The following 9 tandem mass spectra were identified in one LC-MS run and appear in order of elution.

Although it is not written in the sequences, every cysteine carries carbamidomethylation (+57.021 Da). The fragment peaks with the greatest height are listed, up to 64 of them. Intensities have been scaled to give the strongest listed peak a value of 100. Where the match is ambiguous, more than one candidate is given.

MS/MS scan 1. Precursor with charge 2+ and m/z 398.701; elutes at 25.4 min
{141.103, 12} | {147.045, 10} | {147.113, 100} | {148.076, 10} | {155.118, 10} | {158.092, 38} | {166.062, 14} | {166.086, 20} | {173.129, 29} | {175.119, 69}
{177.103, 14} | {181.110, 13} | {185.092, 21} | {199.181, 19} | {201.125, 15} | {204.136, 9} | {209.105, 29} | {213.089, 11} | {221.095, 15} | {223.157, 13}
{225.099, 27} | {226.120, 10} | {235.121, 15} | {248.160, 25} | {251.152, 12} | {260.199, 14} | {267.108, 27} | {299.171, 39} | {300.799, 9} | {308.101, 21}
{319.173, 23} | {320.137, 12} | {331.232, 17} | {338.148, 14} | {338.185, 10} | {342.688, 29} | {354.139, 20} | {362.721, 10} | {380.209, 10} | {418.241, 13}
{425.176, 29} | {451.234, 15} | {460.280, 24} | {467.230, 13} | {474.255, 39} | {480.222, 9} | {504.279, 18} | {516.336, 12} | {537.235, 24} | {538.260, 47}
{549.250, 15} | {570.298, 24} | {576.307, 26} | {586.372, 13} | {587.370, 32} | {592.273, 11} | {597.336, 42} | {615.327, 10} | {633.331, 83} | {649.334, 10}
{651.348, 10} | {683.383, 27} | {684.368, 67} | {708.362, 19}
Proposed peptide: YGGTVGSR (0.99)
Formula: C33H53N11O12; Theoretical neutral mass: 795.3875 Da; Protein match: UBX domain-containing protein 1 (Ubxn1, Q499N6); Residues: 179-186; Protein's organism: Rattus norvegicus
Peak labels: y1-NH3 = 158.092; y1 = 175.119; b2 = 221.095; y3 = 319.173; y4 = 418.241; y6 = 576.307; y7-H2O = 615.327; y7 = 633.331
Likely also present: LSHEALK, 2+, precursor 399.23. Ions: y1 = 147.113; b2 = 201.125; y2 = 260.199; y3 = 331.232; b3 = 338.185; b5 = 538.260; y5 = 597.336; b6 = 651.348; y6 = 684.368

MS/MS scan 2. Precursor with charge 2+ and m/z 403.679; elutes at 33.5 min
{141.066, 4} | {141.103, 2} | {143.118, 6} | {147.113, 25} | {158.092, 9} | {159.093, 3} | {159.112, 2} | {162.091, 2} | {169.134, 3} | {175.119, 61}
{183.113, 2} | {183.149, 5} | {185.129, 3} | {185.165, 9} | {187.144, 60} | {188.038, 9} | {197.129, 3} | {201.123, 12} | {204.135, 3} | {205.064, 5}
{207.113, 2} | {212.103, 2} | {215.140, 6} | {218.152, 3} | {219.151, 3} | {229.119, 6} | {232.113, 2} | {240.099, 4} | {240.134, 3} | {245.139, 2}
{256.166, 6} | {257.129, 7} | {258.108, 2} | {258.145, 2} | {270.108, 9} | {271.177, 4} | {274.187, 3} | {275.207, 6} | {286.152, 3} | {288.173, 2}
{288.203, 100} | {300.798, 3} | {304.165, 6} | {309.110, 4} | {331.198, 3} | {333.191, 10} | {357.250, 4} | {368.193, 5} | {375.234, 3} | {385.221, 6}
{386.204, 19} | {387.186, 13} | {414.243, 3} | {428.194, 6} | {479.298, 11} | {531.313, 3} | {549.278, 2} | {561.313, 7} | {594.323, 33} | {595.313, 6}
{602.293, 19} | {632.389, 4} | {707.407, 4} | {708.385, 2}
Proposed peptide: GM(+15.99)PGDWK (0.90)
Formula: C35H51N9O11S; Theoretical neutral mass: 805.3429 Da
Peak labels: b2-CH4SO = 141.066; y1 = 147.113; Imm-W = 159.093; b2 = 205.064; y2 = 333.191; y5 = 602.293

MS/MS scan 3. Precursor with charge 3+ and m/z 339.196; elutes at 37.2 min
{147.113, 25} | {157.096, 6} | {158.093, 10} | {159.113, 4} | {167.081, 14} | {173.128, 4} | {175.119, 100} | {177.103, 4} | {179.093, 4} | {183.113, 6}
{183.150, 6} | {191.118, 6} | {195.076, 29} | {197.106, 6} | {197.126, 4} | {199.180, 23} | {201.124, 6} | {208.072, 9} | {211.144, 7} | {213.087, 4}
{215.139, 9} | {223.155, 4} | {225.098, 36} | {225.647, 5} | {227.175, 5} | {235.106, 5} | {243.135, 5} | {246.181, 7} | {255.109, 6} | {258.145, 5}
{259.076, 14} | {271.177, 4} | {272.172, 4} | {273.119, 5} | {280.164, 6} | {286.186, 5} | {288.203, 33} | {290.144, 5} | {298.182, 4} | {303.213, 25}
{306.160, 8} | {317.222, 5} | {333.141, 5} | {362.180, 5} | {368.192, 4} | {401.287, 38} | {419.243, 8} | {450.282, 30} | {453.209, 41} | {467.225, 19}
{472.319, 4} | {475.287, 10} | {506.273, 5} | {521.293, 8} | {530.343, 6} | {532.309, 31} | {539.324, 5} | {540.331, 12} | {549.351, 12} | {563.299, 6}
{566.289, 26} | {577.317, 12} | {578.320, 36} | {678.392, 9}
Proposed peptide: SHIEVFKR (0.99)
Formula: C46H74N14O12; Theoretical neutral mass: 1014.5611 Da
Peak labels: y1-NH3 = 158.093; y1 = 175.119; a2 = 197.106; b2 = 225.098; y3++ = 225.647; y2-NH3 = 286.186; y2 = 303.213; y3 = 450.282; b4 = 467.225; y4 = 549.351; b5 = 566.289; y5 = 678.392

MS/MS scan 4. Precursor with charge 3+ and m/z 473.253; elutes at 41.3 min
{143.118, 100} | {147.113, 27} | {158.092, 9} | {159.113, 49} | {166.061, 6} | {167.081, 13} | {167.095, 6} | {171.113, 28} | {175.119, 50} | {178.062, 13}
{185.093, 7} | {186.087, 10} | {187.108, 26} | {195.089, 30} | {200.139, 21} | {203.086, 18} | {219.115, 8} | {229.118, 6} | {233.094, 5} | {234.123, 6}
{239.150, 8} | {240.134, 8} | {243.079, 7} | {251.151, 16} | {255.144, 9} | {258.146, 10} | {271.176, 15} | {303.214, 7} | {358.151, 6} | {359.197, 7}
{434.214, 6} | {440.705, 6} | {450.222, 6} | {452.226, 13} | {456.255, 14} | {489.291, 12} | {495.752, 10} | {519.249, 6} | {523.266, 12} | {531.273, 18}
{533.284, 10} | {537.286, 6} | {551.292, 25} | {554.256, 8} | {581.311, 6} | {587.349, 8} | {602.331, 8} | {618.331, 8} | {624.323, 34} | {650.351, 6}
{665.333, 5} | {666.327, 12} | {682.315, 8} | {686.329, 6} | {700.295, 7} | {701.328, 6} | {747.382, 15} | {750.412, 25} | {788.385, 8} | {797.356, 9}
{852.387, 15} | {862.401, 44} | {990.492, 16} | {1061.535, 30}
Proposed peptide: AVSVAKDEEWKR (0.99)
Formula: C62H100N18O20; Theoretical neutral mass: 1416.7361 Da
Peak labels: a2 = 143.118; y1-NH3 = 158.092; internal-VS-CO = 159.113; b2 = 171.113; y1 = 175.119; internal-VS = 187.108; internal-AK = 200.139; b3-H2O = 240.134; b3 = 258.146; y2 = 303.214; y3 = 489.291; y7++ = 495.752; y8++ = 531.273; y4 = 618.331; y10++ = 624.323; y11-NH3++ = 665.333; y5 = 747.382; y6 = 862.401; y7 = 990.492; y8 = 1061.535

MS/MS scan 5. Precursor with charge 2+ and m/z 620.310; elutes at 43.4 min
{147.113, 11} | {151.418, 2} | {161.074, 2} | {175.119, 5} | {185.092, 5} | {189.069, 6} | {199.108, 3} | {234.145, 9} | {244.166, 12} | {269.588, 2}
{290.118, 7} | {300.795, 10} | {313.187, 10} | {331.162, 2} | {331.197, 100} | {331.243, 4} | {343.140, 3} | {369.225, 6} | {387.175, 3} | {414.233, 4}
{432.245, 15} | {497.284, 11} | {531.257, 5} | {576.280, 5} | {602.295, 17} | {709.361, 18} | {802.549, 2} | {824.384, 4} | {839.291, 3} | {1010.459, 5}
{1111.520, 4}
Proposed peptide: KTWDPDQPPR (0.99)
Formula: C55H82N16O17; Theoretical neutral mass: 1238.6044 Da; Protein match: Cytochrome P450 2D3 (Cyp2d3, P12938); Residues: 263-272; Protein's organism: Rattus norvegicus
Peak labels: y1 = 175.119; y3 = 369.225; y4 = 497.284; b4 = 531.257; y6 = 709.361; y7 = 824.384; y9 = 1111.520

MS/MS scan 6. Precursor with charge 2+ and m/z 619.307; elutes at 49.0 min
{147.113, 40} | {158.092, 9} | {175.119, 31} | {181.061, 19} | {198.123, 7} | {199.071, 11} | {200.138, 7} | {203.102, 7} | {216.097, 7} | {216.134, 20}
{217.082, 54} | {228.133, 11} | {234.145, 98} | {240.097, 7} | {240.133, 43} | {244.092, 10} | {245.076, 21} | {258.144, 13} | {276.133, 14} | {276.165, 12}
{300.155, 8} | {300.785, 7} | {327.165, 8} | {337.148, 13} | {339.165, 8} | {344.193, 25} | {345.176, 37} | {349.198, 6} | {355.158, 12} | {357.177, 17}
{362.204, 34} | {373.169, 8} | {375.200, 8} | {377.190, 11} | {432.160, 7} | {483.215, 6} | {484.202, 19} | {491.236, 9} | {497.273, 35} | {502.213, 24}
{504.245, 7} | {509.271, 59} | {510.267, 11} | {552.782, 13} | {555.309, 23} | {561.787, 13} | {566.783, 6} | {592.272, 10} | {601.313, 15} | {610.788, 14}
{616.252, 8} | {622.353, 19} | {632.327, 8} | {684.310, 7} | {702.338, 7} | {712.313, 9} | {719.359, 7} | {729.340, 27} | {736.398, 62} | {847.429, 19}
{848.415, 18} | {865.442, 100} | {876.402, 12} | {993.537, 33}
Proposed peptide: DEKENLFQSK (0.99)
Formula: C53H84N14O20; Theoretical neutral mass: 1236.5986 Da
Peak labels: y1 = 147.113; internal-NL-CO = 200.138; internal-QS = 216.097; y2-H2O = 216.134; a2 = 217.082; internal-NL = 228.133; y2 = 234.145; internal-EK-H2O = 240.133; internal-EN = 244.092; b2 = 245.076; internal-EK = 258.144; internal-FQ = 276.133; internal-ENL-H2O = 339.165; y3-H2O = 344.193; a3 = 345.176; b3-H2O = 355.158; internal-ENL = 357.177; y3 = 362.204; b3 = 373.169; internal-NLF = 375.200; b4-H2O = 484.202; y8++ = 497.273; b4 = 502.213; internal-ENLF = 504.245; y4 = 509.271; y9-H2O++ = 552.782; y9++ = 561.787; p-NH3++ = 610.788; b5 = 616.252; y5 = 622.353; b6-NH3 = 712.313; y6-NH3 = 719.359; b6 = 729.340; y6 = 736.398; y7-H2O = 847.429; y7-NH3 = 848.415; y7 = 865.442; b7 = 876.402; y8 = 993.537

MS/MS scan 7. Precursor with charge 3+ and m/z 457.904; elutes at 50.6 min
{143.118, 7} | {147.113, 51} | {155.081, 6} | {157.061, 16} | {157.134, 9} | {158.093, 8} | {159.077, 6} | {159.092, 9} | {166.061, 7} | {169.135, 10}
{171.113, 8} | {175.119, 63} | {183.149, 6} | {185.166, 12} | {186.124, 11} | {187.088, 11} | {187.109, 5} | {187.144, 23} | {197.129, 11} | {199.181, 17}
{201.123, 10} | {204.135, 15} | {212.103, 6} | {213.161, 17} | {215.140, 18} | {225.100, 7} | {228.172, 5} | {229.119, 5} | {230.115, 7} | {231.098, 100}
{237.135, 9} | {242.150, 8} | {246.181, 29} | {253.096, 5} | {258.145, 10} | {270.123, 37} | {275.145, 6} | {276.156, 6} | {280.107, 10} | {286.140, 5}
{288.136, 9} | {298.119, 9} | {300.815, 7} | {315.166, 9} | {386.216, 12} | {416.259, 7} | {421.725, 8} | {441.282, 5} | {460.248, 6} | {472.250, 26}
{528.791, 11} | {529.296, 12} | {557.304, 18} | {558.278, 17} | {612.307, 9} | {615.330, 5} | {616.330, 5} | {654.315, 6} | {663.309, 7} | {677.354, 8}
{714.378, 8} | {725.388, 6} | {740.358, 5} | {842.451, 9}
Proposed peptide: EWLTQRPEQGK (0.99)
Formula: C60H94N18O19; Theoretical neutral mass: 1370.6943 Da; Protein match: ATP-dependent RNA helicase SUPV3L1, mitochondrial (Supv3l1, Q5EBA1); Residues: 751-761; Protein's organism: Rattus norvegicus
Peak labels: y1 = 147.113; Imm-W = 159.092; y2-H2O = 186.124; y2-NH3 = 187.109; y2 = 204.135; a2 = 288.136; b2-H2O = 298.119; y3-NH3 = 315.166; internal-TQR = 386.216; y7++ = 421.725; y8++ = 472.250; y9++ = 528.791; y9++ iso1 = 529.296; y5 = 558.278; y6 = 714.378; y7 = 842.451

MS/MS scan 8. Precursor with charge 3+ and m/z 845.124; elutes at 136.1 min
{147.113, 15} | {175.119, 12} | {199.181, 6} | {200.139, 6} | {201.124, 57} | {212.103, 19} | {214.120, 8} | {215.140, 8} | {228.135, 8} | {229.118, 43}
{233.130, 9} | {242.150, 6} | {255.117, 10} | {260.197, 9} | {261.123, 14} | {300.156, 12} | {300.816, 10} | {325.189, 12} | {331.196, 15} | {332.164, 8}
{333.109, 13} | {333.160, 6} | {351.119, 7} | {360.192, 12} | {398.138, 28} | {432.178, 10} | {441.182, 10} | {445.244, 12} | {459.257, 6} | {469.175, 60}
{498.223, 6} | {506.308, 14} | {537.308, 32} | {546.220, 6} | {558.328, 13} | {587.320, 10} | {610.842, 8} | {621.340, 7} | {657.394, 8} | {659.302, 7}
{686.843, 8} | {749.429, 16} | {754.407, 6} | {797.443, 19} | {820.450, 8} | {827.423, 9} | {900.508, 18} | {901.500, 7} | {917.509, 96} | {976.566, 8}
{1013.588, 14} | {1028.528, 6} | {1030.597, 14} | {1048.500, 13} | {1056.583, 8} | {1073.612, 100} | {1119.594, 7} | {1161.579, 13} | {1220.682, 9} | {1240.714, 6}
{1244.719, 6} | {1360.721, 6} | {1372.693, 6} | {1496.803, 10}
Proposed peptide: DIASEFKEQLQTLIPYVLNPSK (0.99)
Formula: C116H185N27O36; Theoretical neutral mass: 2532.3476 Da
Peak labels: y1 = 147.113; a2 = 201.124; y4-H2O++ = 214.120; b2 = 229.118; b3 = 300.156; internal-LNP = 325.189; y3 = 331.196; internal-PYV = 360.192; y4 = 445.244; y8++ = 459.257; b5-H2O = 498.223; y5 = 558.328; internal-PYVLN = 587.320; y6 = 657.394; b12-H2O++ = 686.843; y7 = 820.450; y8 = 917.509; y9 = 1030.597; b9 = 1048.500; b10 = 1161.579; y11 = 1244.719; b12-H2O = 1372.693

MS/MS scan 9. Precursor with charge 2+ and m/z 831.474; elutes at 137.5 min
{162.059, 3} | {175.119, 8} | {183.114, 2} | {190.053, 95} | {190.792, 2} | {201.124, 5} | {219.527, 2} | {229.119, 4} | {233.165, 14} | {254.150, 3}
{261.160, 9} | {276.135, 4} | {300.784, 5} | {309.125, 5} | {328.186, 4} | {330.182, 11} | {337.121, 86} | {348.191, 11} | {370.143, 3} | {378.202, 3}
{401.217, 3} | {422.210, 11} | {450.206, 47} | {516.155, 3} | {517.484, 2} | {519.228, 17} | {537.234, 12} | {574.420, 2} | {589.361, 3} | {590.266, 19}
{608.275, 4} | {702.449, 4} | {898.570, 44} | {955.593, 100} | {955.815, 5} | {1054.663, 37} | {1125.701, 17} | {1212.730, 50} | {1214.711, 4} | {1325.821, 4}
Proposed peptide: (+42.01)-M(+15.99)FLSAVGPVLTSLLR (0.90)
Formula: C76H128N18O21S; Theoretical neutral mass: 1660.9222 Da; Protein match: 4-trimethylaminobutyraldehyde dehydrogenase (Aldh9a1, A0A0G2JSI1); Residues: 1-15; Protein's organism: Rattus norvegicus
Peak labels: a1 = 162.059; y1 = 175.119; internal-LS-H2O = 183.114; b1 = 190.053; internal-LS = 201.124; internal-FL-CO = 233.165; internal-VGP = 254.150; internal-FL = 261.160; a2 = 309.125; internal-FLS-H2O = 330.182; b2 = 337.121; internal-FLS = 348.191; a3 = 422.210; b3 = 450.206; b4-H2O = 519.228; b4 = 537.234; y5 = 589.361; b5-H2O = 590.266; b5 = 608.275; y6 = 702.449; y8 = 898.570; y9 = 955.593; y10 = 1054.663; y11 = 1125.701; y12 = 1212.730; y13 = 1325.821

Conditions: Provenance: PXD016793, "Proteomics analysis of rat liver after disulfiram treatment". Organism(s): Rattus norvegicus. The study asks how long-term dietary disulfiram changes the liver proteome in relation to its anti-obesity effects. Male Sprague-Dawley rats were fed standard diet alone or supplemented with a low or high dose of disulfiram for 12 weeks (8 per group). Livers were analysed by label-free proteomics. The sample: strain: Sprague-Dawley; material: liver; treatment: none (standard diet alone); dose: 0 mg/kg body weight; medium: standard diet; time: 12 weeks. The digesting enzyme was trypsin. Instrument = Q Exactive; fragmentation = HCD.